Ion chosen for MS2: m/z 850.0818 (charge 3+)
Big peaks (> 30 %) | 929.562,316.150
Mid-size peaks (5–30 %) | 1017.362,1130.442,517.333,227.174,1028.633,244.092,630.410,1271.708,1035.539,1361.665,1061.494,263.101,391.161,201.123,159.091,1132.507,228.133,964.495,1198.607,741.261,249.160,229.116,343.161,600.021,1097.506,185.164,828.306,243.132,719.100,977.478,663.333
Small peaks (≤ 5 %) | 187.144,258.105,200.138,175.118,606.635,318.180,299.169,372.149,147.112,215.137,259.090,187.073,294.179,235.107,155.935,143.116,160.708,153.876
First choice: EENEQEEEIFDQVGEILGTLVK
Est. probability: 90%
Molecular formula: C110H174N26O43 | Error: +0.3 ppm | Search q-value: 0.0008 | Measured neutral mass: 2547.224 Da | Order taken from the database: N3-E8, D11-Q12, G14-I16, G18-V21
Identified fragments:
y9 929.562
b8 1017.362
b9 1130.442
y5 517.333
internal IL 227.174
y10 1028.633
internal EN 244.092
y6 630.410
y12 1271.708
internal FD 263.101
internal FDQ 391.161
internal QV 228.133
b6-18 741.261
internal DQV 343.161
internal EI 243.132
internal TL-28 187.144
internal EQ 258.105
internal QV-28 200.138
internal NEQ 372.149
y1 147.112
internal TL 215.137
b2 259.090
internal FD-28 235.107

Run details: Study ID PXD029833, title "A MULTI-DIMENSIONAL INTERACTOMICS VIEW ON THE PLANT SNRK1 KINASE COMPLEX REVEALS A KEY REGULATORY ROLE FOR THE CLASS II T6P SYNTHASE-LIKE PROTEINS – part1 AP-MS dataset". Sampled organism(s): Arabidopsis thaliana. Proteins were proteolysed with trypsin.